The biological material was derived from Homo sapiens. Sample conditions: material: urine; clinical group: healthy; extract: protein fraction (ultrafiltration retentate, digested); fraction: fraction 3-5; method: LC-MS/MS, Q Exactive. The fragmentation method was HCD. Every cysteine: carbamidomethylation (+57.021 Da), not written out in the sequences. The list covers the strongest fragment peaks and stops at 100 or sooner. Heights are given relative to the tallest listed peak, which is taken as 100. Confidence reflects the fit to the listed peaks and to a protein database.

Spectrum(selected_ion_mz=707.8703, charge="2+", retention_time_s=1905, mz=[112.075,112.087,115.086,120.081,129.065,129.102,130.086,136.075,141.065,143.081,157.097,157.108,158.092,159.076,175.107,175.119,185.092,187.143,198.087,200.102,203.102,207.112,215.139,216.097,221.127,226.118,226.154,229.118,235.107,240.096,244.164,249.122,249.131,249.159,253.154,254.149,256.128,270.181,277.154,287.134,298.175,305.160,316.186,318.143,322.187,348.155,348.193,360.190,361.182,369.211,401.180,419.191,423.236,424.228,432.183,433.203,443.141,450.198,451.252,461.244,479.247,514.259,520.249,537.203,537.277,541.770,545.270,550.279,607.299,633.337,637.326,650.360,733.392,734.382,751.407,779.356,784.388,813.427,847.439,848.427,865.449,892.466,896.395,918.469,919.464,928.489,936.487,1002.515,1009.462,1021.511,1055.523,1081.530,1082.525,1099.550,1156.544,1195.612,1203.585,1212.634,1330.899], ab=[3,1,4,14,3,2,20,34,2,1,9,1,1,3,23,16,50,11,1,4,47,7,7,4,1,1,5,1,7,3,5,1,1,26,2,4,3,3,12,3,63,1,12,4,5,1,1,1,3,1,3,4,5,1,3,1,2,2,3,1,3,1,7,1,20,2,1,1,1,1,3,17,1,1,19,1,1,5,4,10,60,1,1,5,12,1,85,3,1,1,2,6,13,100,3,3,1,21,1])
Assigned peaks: 175.119: y1 +R, 322.187: y2 +F, 423.236: y3 +T, 537.277: y4 +N, 650.360: y5 +I, 751.407: y6 +T, 865.449: y7 +N, 936.487: y8 +A, 1099.550: y9 +Y, 1212.634: y10 +I, 203.102: b2 +TT, 316.186: b3 +I, 479.247: b4 +Y, 157.108: y1-H2O, 158.092: y1-NH3, 305.160: y2-NH3, 520.249: y4-NH3, 633.337: y5-NH3, 733.392: y6-H2O, 734.382: y6-NH3, 847.439: y7-H2O, 848.427: y7-NH3, 424.228: y7-H2O^2, 918.469: y8-H2O, 919.464: y8-NH3, 1081.530: y9-H2O, 1082.525: y9-NH3, 541.770: y9-NH3^2, 1195.612: y10-NH3, 185.092: b2-H2O, 298.175: b3-H2O, 175.107: a2, 451.252: a4, 187.143: internal-TI-CO, 198.087: internal-NT-H2O, 207.112: internal-YA-CO, 215.139: internal-TI, 216.097: internal-NT, 221.127: internal-TF-CO, 235.107: internal-YA, 249.122: internal-TF, 249.159: internal-IY-CO, 277.154: internal-IY, 287.134: internal-ANT, 348.193: internal-IYA, 450.198: internal-YANT, 112.087: imm(R-NH3), 120.081: imm(F), 136.075: imm(Y)
Assignment: TTIYANTINTFR
How sure: confident
Theoretical neutral mass: 1413.7252 Da | Precursor mass error: +0.6 ppm | Matched intensity: 85% | Cleavages seen: 10 of 11 | Precursor neutral mass: 1413.726 Da